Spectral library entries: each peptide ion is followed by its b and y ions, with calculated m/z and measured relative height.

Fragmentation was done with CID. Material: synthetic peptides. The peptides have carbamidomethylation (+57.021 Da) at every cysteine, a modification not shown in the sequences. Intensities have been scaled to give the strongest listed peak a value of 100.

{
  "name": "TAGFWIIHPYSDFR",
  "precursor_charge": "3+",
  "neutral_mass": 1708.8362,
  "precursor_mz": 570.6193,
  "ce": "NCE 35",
  "peaks": [[173.092,3,"b(2)+"],[230.114,2,"b(3)+"],[322.187,9,"y(2)+"],[377.182,3,"b(4)+"],[392.685,2,"y(6)++"],[461.214,4,"y(7)++"],[517.756,3,"y(8)++"],[563.261,1,"b(5)+"],[667.338,31,"y(10)++"],[676.345,2,"b(6)+"],[694.835,6,"b(12)++"],[740.872,7,"y(11)++"],[769.383,100,"y(12)++"],[784.362,3,"y(6)+"],[804.902,4,"y(13)++"]]
}

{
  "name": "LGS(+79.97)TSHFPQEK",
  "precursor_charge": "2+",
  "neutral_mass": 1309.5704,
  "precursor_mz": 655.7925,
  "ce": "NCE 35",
  "peaks": [[276.155,7,"y(2)+"],[324.671,2,"y(5)++"],[332.129,2,"b(6)++"],[338.111,4,"b(3)+"],[393.201,12,"y(6)++"],[404.214,4,"y(3)+"],[405.663,3,"b(7)++"],[436.717,2,"y(7)++"],[439.159,1,"b(4)+"],[454.189,3,"b(8)++"],[487.241,36,"y(8)++"],[501.267,100,"y(4)+"],[518.218,4,"b(9)++"],[526.191,2,"b(5)+"],[570.740,22,"y(9)++"],[582.740,2,"b(10)++"],[599.250,30,"y(10)++"],[648.335,41,"y(5)+"],[663.250,3,"b(6)+"],[785.394,15,"y(6)+"],[810.318,30,"b(7)+"],[872.426,11,"y(7)+"],[907.371,3,"b(8)+"],[973.474,16,"y(8)+"],[1035.430,4,"b(9)+"],[1164.472,13,"b(10)+"]]
}

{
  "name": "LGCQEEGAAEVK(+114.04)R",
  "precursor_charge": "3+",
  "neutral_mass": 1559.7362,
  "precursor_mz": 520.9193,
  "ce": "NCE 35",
  "peaks": [[171.113,5,"b(2)+"],[175.119,17,"y(1)+"],[258.666,10,"y(3)++"],[323.188,6,"y(4)++"],[331.143,13,"b(3)+"],[394.225,10,"y(6)++"],[417.257,67,"y(2)+"],[459.202,33,"b(4)+"],[487.257,24,"y(8)++"],[516.325,59,"y(3)+"],[551.778,13,"y(9)++"],[588.245,13,"b(5)+"],[615.807,19,"y(10)++"],[645.368,100,"y(4)+"],[693.820,9,"b(12)++"],[695.823,58,"y(11)++"],[716.405,62,"y(5)+"],[717.287,30,"b(6)+"],[724.333,72,"y(12)++"],[774.309,37,"b(7)+"],[787.442,2,"y(6)+"],[844.464,8,"y(7)+"],[845.346,52,"b(8)+"],[916.383,22,"b(9)+"],[1045.426,16,"b(10)+"],[1144.494,2,"b(11)+"]]
}

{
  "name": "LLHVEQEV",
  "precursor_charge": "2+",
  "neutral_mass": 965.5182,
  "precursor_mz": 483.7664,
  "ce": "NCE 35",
  "peaks": [[227.175,5,"b(2)+"],[247.129,6,"y(2)+"],[360.706,6,"b(6)++"],[364.234,6,"b(3)+"],[375.187,5,"y(3)+"],[425.227,100,"b(7)++"],[463.303,7,"b(4)+"],[504.230,2,"y(4)+"],[592.345,15,"b(5)+"],[603.298,3,"y(5)+"],[720.404,35,"b(6)+"],[740.357,2,"y(6)+"],[849.446,64,"b(7)+"]]
}

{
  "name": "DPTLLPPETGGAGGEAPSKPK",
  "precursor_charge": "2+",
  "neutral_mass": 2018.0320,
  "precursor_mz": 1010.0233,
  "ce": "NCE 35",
  "peaks": [[427.219,6,"b(4)+"],[540.303,23,"b(5)+"],[556.345,3,"y(5)+"],[627.382,4,"y(6)+"],[637.356,1,"b(6)+"],[691.849,1,"y(15)++"],[740.376,82,"y(16)++"],[796.918,12,"y(17)++"],[853.460,6,"y(18)++"],[863.451,1,"b(8)+"],[870.468,3,"y(9)+"],[888.444,1,"b(19)++"],[903.983,6,"y(19)++"],[936.971,2,"b(20)++"],[952.510,84,"y(20)++"],[964.499,2,"b(9)+"],[1055.548,4,"y(12)+"],[1156.596,3,"y(13)+"],[1285.638,1,"y(14)+"],[1382.691,6,"y(15)+"],[1392.664,2,"b(15)+"],[1463.701,3,"b(16)+"],[1479.744,100,"y(16)+"],[1592.828,5,"y(17)+"]]
}